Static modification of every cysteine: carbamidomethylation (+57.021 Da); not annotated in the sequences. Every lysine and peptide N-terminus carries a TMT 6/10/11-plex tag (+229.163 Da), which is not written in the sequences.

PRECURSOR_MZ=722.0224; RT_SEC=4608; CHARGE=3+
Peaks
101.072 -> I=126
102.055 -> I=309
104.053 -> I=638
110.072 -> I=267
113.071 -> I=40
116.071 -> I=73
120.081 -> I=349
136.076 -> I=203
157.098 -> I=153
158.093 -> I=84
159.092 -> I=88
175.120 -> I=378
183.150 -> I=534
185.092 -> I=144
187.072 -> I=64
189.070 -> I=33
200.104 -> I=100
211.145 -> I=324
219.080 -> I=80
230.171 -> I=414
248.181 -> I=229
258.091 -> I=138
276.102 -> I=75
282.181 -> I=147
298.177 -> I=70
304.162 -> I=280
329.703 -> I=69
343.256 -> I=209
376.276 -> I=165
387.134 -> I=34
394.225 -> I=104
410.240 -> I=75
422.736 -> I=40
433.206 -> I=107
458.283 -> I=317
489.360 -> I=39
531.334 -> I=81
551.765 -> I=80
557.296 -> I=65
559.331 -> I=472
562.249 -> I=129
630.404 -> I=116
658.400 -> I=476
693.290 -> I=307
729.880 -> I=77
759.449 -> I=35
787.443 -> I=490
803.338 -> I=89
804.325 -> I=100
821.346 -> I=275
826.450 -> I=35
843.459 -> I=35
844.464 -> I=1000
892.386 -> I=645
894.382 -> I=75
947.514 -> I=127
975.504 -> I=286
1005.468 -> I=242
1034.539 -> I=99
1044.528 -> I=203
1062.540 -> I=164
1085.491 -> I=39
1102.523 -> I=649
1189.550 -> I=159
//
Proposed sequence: LDTVEGMSPLAQMEEER
P(correct): 0.99
Modified residues: only the fixed ones | Monoisotopic mass: 2163.0391 Da | Precursor mass error: +2.9 ppm | Matched intensity: 85% | Bond coverage: 16 of 16 | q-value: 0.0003 | Protein: Septin (SEPTIN7, A0A669ED25) | Position in protein: 317-333 | Species: Oreochromis niloticus | Neutral mass: 2163.045 Da | Order not fixed by the main ion series: none
What each peak is: 101.07 [immonium Q], 102.06 [immonium E], 104.05 [immonium M], 157.10 [internal-SP-CO], 158.09 [y1-NH3], 175.12 [y1], 183.15 [internal-PL-CO], 185.09 [internal-SP], 187.07 [internal-EG], 189.07 [internal-GM], 200.10 [internal-AQ], 211.15 [internal-PL], 219.08 [internal-MS], 230.17 [cleaved tag], 258.09 [internal-GMS-H2O], 276.10 [internal-GMS], 282.18 [internal-PLA], 298.18 [internal-SPL], 304.16 [y2], 343.26 [b1], 410.24 [internal-PLAQ], 433.21 [y3], 458.28 [b2], 531.33 [a3], 551.77 [y9++], 559.33 [b3], 562.25 [y4], 630.40 [a4], 658.40 [b4], 693.29 [y5], 759.45 [a5], 787.44 [b5], 803.34 [y6-H2O], 804.33 [y6-NH3], 821.35 [y6], 826.45 [b6-H2O], 844.46 [b6], 892.39 [y7], 947.51 [a7], 975.50 [b7], 1005.47 [y8], 1034.54 [a8], 1044.53 [b8-H2O], 1062.54 [b8], 1085.49 [y9-NH3], 1102.52 [y9], 1189.55 [y10]

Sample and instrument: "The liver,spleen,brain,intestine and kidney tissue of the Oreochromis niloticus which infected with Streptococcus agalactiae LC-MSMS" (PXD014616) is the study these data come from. Organism(s): Oreochromis niloticus niloticus. Experimental condition: fraction: 5. For digestion, trypsin was used. These are HCD spectra acquired on Q Exactive.